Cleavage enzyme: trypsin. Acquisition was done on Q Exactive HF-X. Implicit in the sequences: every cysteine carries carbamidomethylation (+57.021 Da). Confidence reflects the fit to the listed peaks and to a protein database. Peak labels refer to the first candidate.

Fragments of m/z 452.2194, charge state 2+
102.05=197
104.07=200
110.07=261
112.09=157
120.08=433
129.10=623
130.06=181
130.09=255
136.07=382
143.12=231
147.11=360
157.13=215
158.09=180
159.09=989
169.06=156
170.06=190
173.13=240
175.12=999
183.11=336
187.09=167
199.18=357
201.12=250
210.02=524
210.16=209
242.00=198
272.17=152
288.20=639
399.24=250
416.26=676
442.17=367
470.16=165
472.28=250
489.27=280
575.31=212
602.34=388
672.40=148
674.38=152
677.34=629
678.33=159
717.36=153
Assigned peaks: 175.12 [y(1)]; 159.09 [immonium W]; 416.26 [y(3)]; 288.20 [y(2)]; 602.34 [y(4)]; 399.24 [y(3)-NH3]; 102.05 [a(1)]; 158.09 [y(1)-NH3]; 470.16 [b(4)-H2O]; 112.09 [immonium R-NH3]; 169.06 [b(2)-H2O]; 717.36 [y(5)]
Candidate: EGDWQIR (high, 99%)
Mods: none
Theoretical neutral mass: 902.4246 Da
Precursor mass error: -0.4 ppm
Matched intensity: 38%
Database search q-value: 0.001
Order not fixed by the main ion series: E1-G2